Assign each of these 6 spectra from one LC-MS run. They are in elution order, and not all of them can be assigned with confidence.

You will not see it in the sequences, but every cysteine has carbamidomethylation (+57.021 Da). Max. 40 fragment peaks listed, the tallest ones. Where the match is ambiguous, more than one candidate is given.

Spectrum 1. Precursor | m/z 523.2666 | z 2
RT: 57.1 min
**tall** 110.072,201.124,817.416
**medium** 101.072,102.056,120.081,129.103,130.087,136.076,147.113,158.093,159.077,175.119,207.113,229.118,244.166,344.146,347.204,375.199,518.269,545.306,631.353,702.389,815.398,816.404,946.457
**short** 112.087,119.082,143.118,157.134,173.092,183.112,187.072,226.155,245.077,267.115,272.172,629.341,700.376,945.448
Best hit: [+27.9949]-TVADIM[+15.9949]VPR [tentative]
Fragment assignments: 102.056 = a1, 112.087 = imm R-NH3, 158.093 = y1-NH3, 159.077 = internal AD-CO, 175.119 = y1, 187.072 = internal AD, 201.124 = a2, 229.118 = b2, 272.172 = y2, 518.269 = y4, 631.353 = y5, 817.416 = y7

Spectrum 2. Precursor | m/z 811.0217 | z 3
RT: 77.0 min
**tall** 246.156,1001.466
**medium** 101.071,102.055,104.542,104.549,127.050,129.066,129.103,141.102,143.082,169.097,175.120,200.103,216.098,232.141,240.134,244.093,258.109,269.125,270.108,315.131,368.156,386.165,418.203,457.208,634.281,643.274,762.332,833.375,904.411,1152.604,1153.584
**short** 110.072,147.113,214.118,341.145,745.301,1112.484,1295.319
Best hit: GDAAAAGEAGADEAGSQPAAQSEGDAR selected as M+1 [confident]
Modified residues: none; Monoisotopic mass: 2429.0327 Da; Explained intensity: 76%
Fragment assignments: 101.071 = imm Q, 102.055 = imm E, 129.066 = internal AG, 141.102 = internal PA-CO, 143.082 = internal AA, 169.097 = internal PA, 175.120 = y1, 200.103 = internal AQ, 214.118 = internal AAA, 216.098 = a3, 240.134 = internal PAA, 244.093 = b3, 246.156 = y2, 258.109 = internal DAA, 315.131 = b4, 368.156 = b5-H2O, 386.165 = b5, 418.203 = y4, 457.208 = b6, 634.281 = y6, 643.274 = b8, 762.332 = y7, 833.375 = y8, 904.411 = y9, 1001.466 = y10

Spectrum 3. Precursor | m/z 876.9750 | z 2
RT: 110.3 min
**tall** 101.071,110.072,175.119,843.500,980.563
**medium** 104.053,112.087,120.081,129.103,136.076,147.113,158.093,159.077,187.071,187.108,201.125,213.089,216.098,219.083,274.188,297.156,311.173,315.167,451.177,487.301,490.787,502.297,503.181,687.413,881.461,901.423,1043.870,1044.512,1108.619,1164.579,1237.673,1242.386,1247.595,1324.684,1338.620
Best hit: VSQLSEQHGVSLNVVR selected as M+1 [confident]
Modified residues: none; Monoisotopic mass: 1750.9326 Da; Explained intensity: 64%
Fragment assignments: 101.071 = imm Q, 110.072 = imm H, 112.087 = imm R-NH3, 158.093 = y1-NH3, 175.119 = y1, 187.108 = b2, 201.125 = internal LS, 216.098 = internal SQ, 274.188 = y2, 297.156 = b3-H2O, 315.167 = b3, 487.301 = y4, 490.787 = y9++, 687.413 = y6, 843.500 = y8, 980.563 = y9, 1108.619 = y10, 1237.673 = y11, 1324.684 = y12

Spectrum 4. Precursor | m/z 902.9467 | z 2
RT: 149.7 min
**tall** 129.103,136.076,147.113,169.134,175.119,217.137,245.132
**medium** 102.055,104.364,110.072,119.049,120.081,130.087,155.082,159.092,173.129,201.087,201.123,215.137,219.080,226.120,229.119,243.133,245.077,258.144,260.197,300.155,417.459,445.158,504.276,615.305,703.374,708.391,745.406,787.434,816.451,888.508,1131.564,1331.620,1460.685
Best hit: LMVEAEDEALAQASAQK selected as M+1 [confident]
Modified residues: none; Monoisotopic mass: 1802.8720 Da; Explained intensity: 42%
Fragment assignments: 102.055 = imm E, 129.103 = y1-H2O, 130.087 = y1-NH3, 147.113 = y1, 217.137 = a2, 245.132 = b2, 258.144 = y2-NH3, 300.155 = internal VEA, 445.158 = internal EAED, 504.276 = y5, 615.305 = y6-NH3, 703.374 = y7, 816.451 = y8, 1131.564 = y11, 1460.685 = y14

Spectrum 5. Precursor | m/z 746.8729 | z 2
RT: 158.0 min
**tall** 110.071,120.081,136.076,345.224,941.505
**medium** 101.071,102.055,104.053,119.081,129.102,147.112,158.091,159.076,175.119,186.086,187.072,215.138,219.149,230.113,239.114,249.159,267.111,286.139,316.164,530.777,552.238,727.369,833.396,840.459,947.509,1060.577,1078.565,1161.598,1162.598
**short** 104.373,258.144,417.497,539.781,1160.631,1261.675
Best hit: DAVEHTIDGLD[-18.0106]LGR [tentative]; DAVEHTID[-18.0106]GLDLGR [tentative]
Too few site-determining ions to place the modification firmly.
Fragment assignments under the best match: 102.055 = imm E, 110.071 = imm H, 158.091 = y1-NH3, 159.076 = a2, 175.119 = y1, 187.072 = b2, 215.138 = internal TI, 239.114 = internal HT, 258.144 = a3, 267.111 = internal EH, 286.139 = b3, 345.224 = y3, 530.777 = y10-H2O++, 539.781 = y10++, 552.238 = b5, 727.369 = y7, 840.459 = y8, 941.505 = y9, 1078.565 = y10

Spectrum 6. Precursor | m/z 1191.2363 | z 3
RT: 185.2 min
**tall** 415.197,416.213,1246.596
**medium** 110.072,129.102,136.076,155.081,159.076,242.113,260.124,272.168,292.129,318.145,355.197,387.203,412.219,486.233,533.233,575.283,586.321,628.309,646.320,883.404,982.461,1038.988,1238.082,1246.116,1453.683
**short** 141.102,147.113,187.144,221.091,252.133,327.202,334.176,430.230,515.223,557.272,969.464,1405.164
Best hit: SATIGYAPPGYPPFTGAICTSVNHQVCHGIPGDK selected as M+2 [fairly confident]
Modified residues: only the fixed ones; Monoisotopic mass: 3568.6868 Da; Explained intensity: 77%
Fragment assignments: 110.072 = imm H, 129.102 = y1-H2O, 136.076 = imm Y, 147.113 = y1, 155.081 = internal PG, 159.076 = b2, 221.091 = internal GY, 242.113 = b3-H2O, 252.133 = internal PPG, 260.124 = b3, 292.129 = internal GYA, 318.145 = internal PGY, 334.176 = internal IGY, 355.197 = b4-H2O, 412.219 = b5-H2O, 415.197 = internal PPGY, 416.213 = y4, 430.230 = b5, 575.283 = b6-H2O, 586.321 = y6, 646.320 = b7-H2O, 883.404 = y8, 1238.082 = y23-NH3++, 1246.596 = y23++, 1405.164 = y26++, 1453.683 = y27++

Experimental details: organism=Bordetella bronchiseptica. Experimental condition: material: cells; medium: Stainer-Scholte medium. The protein sample was treated with trypsin for digestion. Mass spectrometer used: Q Exactive.